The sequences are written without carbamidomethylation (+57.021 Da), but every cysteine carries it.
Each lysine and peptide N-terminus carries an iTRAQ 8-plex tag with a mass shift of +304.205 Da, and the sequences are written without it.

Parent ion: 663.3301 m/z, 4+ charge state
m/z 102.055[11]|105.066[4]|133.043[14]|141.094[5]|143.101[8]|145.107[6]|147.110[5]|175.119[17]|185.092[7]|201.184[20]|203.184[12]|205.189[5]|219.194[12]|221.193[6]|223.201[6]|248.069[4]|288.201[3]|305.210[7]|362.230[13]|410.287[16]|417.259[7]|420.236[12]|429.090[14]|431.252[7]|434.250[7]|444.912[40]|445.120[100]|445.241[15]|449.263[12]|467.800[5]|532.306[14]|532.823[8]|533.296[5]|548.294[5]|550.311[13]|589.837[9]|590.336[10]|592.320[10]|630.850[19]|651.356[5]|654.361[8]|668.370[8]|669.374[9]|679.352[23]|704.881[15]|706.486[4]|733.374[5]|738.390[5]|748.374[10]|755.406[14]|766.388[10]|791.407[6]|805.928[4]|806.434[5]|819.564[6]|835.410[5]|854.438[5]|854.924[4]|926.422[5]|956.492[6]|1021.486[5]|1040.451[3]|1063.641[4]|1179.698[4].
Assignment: GSTESCNTTTEDEDLKVR, 99%
Theoretical neutral mass: 2649.3013 Da
Precursor mass error: -3.8 ppm
Matched intensity: 39%
Bonds covered: 16 of 17
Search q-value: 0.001
Source protein: Calcium/calmodulin-dependent protein kinase type II subunit gamma (Camk2g, P11730)
Location: 378-395
Precursor neutral mass: 2649.291 Da
Stretches of unproven order: K16-V17
Fragment annotation: Imm-E 102.055, Imm-C(cam) 133.043, y1 175.119, cleaved tag 305.210, b1 362.230, y4++ 410.287, b2-H2O 431.252, b2 449.263, y5++ 467.800, b3 550.311, y7++ 589.837, y7++ iso1 590.336, a4 651.356, y8++ 654.361, b4 679.352, y9++ 704.881, y3 706.486, a5 738.390, b5-H2O 748.374, y10++ 755.406, b5 766.388, y11++ 805.928, y11++ iso1 806.434, y4 819.564, y12-NH3++ 854.438, b6 926.422, b7 1040.451, y6 1063.641

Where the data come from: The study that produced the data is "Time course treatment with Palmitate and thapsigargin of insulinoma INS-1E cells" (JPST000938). The sample was obtained from Rattus rattus. The digest was prepared with trypsin. Instrument = LTQ Orbitrap Velos; fragmentation = HCD.